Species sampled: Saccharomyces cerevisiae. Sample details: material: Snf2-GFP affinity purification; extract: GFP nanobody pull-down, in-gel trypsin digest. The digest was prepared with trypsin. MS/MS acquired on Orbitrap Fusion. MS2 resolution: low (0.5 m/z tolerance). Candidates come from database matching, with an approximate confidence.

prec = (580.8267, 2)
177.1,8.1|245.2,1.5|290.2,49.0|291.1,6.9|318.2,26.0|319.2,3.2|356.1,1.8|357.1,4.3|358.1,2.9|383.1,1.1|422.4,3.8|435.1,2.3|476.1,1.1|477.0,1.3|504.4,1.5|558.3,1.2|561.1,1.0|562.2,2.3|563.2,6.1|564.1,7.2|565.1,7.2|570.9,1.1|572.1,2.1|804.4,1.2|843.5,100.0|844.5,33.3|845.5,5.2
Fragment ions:
357.1	y_3
843.5	y_7
422.4	y_7++
318.2	b_2
804.4	b_6
177.1	a_1
290.2	a_2
572.1	parent-H2O++
844.5	y_7 M+1
Proposed sequence: [Carbamidomethyl]-FLPNQFPLK
Certainty: about even, 40%